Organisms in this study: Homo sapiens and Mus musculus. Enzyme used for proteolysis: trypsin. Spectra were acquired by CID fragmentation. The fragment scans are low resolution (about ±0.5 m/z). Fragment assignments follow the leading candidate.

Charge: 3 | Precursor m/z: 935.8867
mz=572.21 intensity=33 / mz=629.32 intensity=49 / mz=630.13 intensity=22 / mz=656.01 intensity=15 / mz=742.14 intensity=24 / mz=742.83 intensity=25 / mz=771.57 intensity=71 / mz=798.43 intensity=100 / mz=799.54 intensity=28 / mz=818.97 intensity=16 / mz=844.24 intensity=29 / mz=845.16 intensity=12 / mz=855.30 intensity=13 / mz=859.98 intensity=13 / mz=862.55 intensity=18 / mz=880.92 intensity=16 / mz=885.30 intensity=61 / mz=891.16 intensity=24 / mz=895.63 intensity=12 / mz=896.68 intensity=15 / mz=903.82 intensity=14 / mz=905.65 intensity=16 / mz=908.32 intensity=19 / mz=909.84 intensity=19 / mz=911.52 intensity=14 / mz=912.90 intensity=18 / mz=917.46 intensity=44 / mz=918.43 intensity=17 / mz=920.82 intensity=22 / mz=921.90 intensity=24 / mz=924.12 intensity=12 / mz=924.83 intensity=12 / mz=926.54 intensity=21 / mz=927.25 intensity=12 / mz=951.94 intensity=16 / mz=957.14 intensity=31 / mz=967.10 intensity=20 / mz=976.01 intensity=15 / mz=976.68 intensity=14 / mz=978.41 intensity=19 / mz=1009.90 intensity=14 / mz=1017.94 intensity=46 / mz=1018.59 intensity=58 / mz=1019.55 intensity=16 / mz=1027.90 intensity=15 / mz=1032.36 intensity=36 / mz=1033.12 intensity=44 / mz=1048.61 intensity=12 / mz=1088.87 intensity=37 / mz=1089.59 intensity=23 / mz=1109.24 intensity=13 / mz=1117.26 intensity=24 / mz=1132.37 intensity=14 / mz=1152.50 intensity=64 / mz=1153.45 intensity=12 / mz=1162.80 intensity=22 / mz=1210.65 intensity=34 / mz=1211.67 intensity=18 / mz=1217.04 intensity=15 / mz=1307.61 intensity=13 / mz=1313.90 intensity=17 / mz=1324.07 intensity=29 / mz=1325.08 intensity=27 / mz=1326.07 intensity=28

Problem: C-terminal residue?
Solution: It is lysine (K).

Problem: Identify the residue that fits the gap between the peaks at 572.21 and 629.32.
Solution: The step is 57.11; glycine (G) has residue mass 57.02 and matches it.

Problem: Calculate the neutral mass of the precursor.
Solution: 2804.638 Da, which is the difference m/z − 1.00728 multiplied by 3.

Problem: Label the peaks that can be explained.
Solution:
mz,ion
572.21,y3 +PVK(+229.16)
629.32,y4 +G
1210.65,y10
1018.59,y16 2+
1152.50,y19 2+ +PTA
771.57,b6
798.43,b12 2+
862.55,b13 2+ +Q
891.16,b14 2+ +G
926.54,b15 2+ +A
976.01,b16 2+ +V
1032.36,b17 2+ +L
1088.87,b18 2+ +L
917.46,b15-H2O 2+
630.13,y4 isotope
1211.67,y10 isotope

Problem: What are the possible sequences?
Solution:
#1 (+229.16)-GQSPTAPGPTK(+229.16)DQGAVLLGPVK(+229.16) 0.99

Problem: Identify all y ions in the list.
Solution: y3, y4, y10, y16 and y19.

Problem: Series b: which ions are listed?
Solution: b6, b12, b13, b14, b15, b16, b17 and b18.

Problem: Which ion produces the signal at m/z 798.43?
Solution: The ion b12 2+ accounts for m/z 798.43: the first 12 residues (GQSPTAPGPTKD), charge 2+.

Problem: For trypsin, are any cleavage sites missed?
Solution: 1 found, after K11.